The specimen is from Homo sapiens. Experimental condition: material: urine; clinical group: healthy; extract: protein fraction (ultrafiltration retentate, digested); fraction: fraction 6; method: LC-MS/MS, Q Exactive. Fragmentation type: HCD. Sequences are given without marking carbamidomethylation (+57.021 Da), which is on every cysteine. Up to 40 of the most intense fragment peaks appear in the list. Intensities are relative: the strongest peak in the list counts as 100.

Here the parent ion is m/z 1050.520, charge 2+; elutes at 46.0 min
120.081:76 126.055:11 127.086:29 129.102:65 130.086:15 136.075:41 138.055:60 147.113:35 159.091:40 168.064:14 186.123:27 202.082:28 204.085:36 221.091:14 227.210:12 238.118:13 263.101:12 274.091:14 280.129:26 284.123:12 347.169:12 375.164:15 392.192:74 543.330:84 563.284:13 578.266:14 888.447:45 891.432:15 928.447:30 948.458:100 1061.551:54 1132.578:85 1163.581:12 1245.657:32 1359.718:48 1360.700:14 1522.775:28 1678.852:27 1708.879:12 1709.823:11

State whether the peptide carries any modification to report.
Yes, namely carbamylation on the N-terminus.

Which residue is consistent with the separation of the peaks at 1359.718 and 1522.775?
For a gap of 163.057, the match is tyrosine (Y), with residue mass 163.063.

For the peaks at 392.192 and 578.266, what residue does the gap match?
Taking the difference yields 186.074, in agreement with tryptophan (W), residue mass 186.079.

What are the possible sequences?
[+43.0058]-YGKWYNLAIGSTCPWLK
Assignment confidence: high, 95%

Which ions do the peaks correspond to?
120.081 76 ?
126.055 11 ?
127.086 29 ?
129.102 65 y1-H2O
130.086 15 y1-NH3
136.075 41 Imm-Y
138.055 60 ?
147.113 35 y1
159.091 40 Imm-W
168.064 14 ?
186.123 27 GK internal
202.082 28 ?
204.085 36 ?
221.091 14 ?
227.210 12 ?
238.118 13 ?
263.101 12 ?
274.091 14 ?
280.129 26 ?
284.123 12 ?
347.169 12 ?
375.164 15 b3-NH3
392.192 74 b3
543.330 84 y4
563.284 13 ?
578.266 14 b4
888.447 45 ?
891.432 15 y7
928.447 30 ?
948.458 100 y8
1061.551 54 y9
1132.578 85 y10
1163.581 12 ?
1245.657 32 y11
1359.718 48 y12
1360.700 14 ?
1522.775 28 y13
1678.852 27 ?
1708.879 12 y14
1709.823 11 ?

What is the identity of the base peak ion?
m/z 948.458 is y8: the last 8 residues (GSTCPWLK), charge 1+.

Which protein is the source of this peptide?
Protein AMBP (AMBP, P02760), residues 41 to 57.

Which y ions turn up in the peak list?
y1, y4, y7, y8, y9, y10, y11, y12, y13 and y14.